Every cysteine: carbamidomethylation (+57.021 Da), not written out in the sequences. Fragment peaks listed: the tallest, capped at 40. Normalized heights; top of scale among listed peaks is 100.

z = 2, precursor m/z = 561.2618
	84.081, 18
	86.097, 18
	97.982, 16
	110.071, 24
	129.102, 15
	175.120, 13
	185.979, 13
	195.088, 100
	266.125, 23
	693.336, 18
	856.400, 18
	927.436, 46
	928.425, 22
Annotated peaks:
m/z 86.10: immonium L/I
m/z 110.07: immonium H
m/z 175.12: y1
m/z 195.09: b2
m/z 266.13: b3
m/z 693.34: y6
m/z 856.40: y7
m/z 927.44: y8
Peptide matches:
- GHAYSITGCR (high)
Molecular formula: C46H72N16O15S
Theoretical neutral mass: 1120.5084 Da
Measured neutral mass: 1120.509 Da

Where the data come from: Sample origin: Caenorhabditis elegans. The sample: material: whole animals, neuronal proteins labelled by TurboID; genotype: pkc-1(nj3) loss of function; pan-neuronal TurboID; time: young adult; extract: streptavidin-enriched proteins, total peptides. Enzymatic digestion was performed using trypsin. How were the spectra acquired? On Q Exactive HF, using HCD.